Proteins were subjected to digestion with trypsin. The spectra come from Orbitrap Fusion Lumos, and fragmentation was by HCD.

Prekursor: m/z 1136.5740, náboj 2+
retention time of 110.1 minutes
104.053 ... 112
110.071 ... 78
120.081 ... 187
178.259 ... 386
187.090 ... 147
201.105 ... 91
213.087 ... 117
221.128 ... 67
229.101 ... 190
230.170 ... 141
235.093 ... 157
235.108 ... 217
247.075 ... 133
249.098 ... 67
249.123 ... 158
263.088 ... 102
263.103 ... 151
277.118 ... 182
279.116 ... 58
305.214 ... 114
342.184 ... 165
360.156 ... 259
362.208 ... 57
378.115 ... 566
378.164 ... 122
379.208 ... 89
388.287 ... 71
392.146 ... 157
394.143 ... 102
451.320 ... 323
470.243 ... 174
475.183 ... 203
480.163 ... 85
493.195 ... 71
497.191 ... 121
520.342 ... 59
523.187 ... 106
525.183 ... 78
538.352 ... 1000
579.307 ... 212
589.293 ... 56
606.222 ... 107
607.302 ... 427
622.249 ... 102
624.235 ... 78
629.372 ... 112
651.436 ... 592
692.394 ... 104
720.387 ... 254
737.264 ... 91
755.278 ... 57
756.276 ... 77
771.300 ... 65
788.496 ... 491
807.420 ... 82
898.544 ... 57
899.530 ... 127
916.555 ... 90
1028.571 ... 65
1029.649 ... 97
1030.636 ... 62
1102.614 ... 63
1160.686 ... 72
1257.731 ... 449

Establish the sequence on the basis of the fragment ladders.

The neutral mass calculated from the precursor m/z 1136.5740 and charge 2+ is 2271.133 Da.

We read the y series from the C-terminus, starting from water plus a proton (19.018):
y1 451.320: +432.302 = K(+304.21)
y2 538.352: +87.032 = S
y3 651.436: +113.084 = L/I
y4 788.496: +137.060 = H
y5 916.555: +128.059 = Q
y7 1160.686: +244.131 = a gap (could be F + P, or L/I + M, in either order)
y8 1257.731: +97.045 = P
Taking the last y ion from MH+ leaves 1014.41 = a stretch that the mass alone does not identify

Reading from the N-terminal end, the b series starts at a proton (1.007):
b2 263.088: +262.081 = a gap (could be D + F, or D + M(+15.99), or M + M, in either order)
b3 378.115: +115.027 = D
b4 525.183: +147.068 = F
b6 755.278: +230.095 = a gap (could be E + T, or M + V, in either order)

Given the precursor mass, the b ion at 755.278 and the y ion at 1257.731 break bonds that are 260.14 apart: a gap (could be F + L/I, or L/I + M(+15.99), in either order)

From these steps alone: [gap 262.081]DF[gap 230.095][gap 260.14]P[gap 244.131]QHLSK[TMTpro]. Any L could be I.

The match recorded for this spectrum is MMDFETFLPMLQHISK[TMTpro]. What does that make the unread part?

Gap 262.081 -> MM (262.081)
Gap 230.095 -> ET (230.090)
Gap 260.14 -> FL (260.152)
Gap 244.131 -> ML (244.125)
Its calculated mass is 2271.143 Da, and the precursor gives 2271.133.

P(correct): 99%
Identified fragments: 451.32 y1, 538.35 y2, 651.44 y3, 788.50 y4, 916.56 y5, 1160.69 y7, 1257.73 y8, 629.37 y8^2+, 263.09 b2, 378.12 b3, 525.18 b4, 755.28 b6, 520.34 y2-H2O, 898.54 y5-H2O, 899.53 y5-NH3, 737.26 b6-H2O, 235.09 a2, 497.19 a4, 201.11 int(PM-CO), 221.13 int(TF-CO), 229.10 int(PM), 235.11 int(DF-CO), 247.08 int(MD), 249.12 int(TF), 263.10 int(DF), 277.12 int(FE), 342.18 int(LPM), 360.16 int(FET-H2O), 362.21 int(TFL), 378.16 int(FET), 379.21 int(LQH), 392.15 int(DFE), 394.14 int(MDF), 470.24 int(PMLQ), 493.20 int(DFET), 523.19 int(MDFE), 607.30 int(PMLQH), 720.39 int(PMLQHI), 104.05 imm. M, 110.07 imm. H, 120.08 imm. F, 305.21 tag ion